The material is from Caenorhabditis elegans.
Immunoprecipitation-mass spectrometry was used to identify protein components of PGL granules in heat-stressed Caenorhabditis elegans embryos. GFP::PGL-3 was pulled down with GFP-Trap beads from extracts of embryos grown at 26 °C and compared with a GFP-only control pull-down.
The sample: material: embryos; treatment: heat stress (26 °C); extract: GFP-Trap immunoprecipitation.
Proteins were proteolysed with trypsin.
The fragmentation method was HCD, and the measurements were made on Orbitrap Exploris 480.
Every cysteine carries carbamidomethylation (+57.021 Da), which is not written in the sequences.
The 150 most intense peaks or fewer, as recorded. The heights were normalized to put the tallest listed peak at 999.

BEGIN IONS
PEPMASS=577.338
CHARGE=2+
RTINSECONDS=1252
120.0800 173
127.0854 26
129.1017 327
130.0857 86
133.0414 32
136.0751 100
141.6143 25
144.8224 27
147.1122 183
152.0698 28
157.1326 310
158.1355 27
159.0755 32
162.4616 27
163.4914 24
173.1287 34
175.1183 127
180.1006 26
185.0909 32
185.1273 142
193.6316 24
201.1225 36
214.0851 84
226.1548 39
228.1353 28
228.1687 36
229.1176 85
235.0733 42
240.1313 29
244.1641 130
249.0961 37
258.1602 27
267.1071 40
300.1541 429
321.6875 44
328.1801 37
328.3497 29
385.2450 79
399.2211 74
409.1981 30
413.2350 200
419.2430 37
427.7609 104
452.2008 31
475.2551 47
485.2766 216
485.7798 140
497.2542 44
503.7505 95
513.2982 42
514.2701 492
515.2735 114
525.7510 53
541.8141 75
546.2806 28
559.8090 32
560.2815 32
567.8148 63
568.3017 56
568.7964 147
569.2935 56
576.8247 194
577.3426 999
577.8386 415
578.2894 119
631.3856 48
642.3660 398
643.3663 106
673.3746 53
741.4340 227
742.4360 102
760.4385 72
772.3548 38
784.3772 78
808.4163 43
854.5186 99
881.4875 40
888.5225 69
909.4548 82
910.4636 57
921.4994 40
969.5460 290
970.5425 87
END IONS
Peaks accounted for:
- y1, 175.1183
- y4, 514.2701
- y5, 642.3660
- y5(2+), 321.6875
- y6, 741.4340
- y7, 854.5186
- y7(2+), 427.7609
- y8, 969.5460
- y8(2+), 485.2766
- y9(2+), 541.8141
- b2, 185.1273
- b3, 300.1541
- b4, 413.2350
- y7-NH3(2+), 419.2430
- a2, 157.1326
- a4, 385.2450
- ID-CO internal, 201.1225
- KP internal, 226.1548
- VK internal, 228.1687
- ID internal, 229.1176
- a2 M+1, 158.1355
- y8(2+) M+1, 485.7798
- y4 M+1, 515.2735
- y5 M+1, 643.3663
- y6 M+1, 742.4360
- y8 M+1, 970.5425
Proposed sequence: AIDLVKPNQR (0.99)
Chemical formula: C50H88N16O15 | Monoisotopic mass: 1152.6615 Da | Explained intensity: 45% | Protein: Alpha-catenin-like protein hmp-1 (hmp-1, P90947) | Residues: 190-199 | Species: Caenorhabditis elegans | Measured neutral mass: 1152.661 Da | Order not fixed by the main ion series: P7-Q9